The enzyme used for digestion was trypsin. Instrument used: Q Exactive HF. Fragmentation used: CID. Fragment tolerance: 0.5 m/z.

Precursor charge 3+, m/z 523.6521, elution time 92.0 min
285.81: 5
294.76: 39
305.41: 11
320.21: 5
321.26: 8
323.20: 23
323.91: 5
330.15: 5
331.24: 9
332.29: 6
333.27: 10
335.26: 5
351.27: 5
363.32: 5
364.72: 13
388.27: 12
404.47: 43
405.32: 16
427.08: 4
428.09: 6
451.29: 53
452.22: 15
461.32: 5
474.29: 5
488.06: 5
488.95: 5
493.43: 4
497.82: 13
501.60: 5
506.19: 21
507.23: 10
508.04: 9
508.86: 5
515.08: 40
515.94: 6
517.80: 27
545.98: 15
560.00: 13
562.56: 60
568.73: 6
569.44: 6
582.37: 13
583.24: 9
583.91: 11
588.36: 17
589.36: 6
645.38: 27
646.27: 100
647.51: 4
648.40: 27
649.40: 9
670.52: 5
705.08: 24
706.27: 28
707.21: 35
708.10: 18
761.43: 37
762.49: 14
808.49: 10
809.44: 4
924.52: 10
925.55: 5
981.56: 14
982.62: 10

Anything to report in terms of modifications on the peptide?
Yes, the peptide has a TMTpro tag on the N-terminus and a TMTpro tag on K8.

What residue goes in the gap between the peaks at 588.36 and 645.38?
Observed difference: 57.02. Matching residue: glycine (G). Residue mass: 57.02.

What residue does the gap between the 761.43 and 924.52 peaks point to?
The separation is 163.09, consistent with tyrosine (Y) at residue mass 163.06.

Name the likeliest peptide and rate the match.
{"[TMTpro]-VPFIYGHK[TMTpro]": 0.99}

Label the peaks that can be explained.
y2++ 294.76, y3++ 323.20, y4++ 404.47, y1 451.29, y1 isotope 452.22, y5++ 461.32, p-H2O+++ 517.80, b7++ 560.00, y2 588.36, y2 isotope 589.36, y3 645.38, b3 648.40, b3 isotope 649.40, b4 761.43, b4 isotope 762.49, y4 808.49, y4 isotope 809.44, b5 924.52, b5 isotope 925.55, b6 981.56, b6 isotope 982.62

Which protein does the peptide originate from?
Very-long-chain enoyl-CoA reductase (TECR, Q9NZ01), residues 109 to 116.

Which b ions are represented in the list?
b3, b4, b5, b6 and b7.

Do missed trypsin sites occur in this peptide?
Zero missed sites.

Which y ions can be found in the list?
y1, y2, y3, y4 and y5.